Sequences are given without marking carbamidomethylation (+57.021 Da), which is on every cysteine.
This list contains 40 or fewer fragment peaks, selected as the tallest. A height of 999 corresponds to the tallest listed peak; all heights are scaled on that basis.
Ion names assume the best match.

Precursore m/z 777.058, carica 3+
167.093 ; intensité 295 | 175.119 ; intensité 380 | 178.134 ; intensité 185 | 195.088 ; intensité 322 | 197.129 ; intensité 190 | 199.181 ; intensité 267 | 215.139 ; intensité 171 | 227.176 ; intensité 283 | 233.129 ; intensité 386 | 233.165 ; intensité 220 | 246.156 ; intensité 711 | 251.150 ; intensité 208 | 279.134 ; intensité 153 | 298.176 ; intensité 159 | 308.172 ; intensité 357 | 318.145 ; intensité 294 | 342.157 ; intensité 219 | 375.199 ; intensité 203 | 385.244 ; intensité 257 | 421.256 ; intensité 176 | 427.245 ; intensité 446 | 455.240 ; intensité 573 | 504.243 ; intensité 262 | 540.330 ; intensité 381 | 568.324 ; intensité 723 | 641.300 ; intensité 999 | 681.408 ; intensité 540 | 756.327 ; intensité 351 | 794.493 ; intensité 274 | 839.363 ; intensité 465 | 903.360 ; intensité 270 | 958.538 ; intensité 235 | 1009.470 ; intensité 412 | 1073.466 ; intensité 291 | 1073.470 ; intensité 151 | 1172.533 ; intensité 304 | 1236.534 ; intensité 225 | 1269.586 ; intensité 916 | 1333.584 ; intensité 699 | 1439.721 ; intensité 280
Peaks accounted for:
175.119,y_1
246.156,y_2
375.199,y_3
504.243,y_4
641.300,y_5
756.327,y_6
903.360,y_7
1073.470,y_9
1236.534,y_10
1333.584,y_11
455.240,b_4
568.324,b_5
681.408,b_6
794.493,b_7
839.363,y_7-CH4SO
1009.470,y_9-CH4SO
1172.533,y_10-CH4SO
1269.586,y_11-CH4SO
233.165,a_2
427.245,a_4
540.330,a_5
167.093,GH-CO internal
195.088,GH internal
197.129,LT-H2O internal
199.181,LI-CO internal
215.139,LT internal
227.176,LI internal
251.150,HL internal
308.172,GHL internal
318.145,PYG internal
342.157,FGH internal
421.256,GHLI internal
Matches:
- LFGHLILTTPYGIM[Oxidation]DHEEAR - 99%
Modified residues: oxidation on M14; Matched intensity: 86%; Bonds covered: 14 of 19; Protein: 40S ribosomal protein S15A, putative (PF3D7_0316800, O77395); Neutral mass: 2328.152 Da; Order not shown by the fragments: L1-H4, G12-I13

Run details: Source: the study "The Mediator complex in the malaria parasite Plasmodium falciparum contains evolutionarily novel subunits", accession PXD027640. The sample originates from Plasmodium falciparum 3D7. The sample: strain: 3D7; genotype: PfMed31 HA-tagged; treatment: bait: PfMed31-HA. The peptides result from digestion with trypsin. What were the spectra measured on? Q Exactive.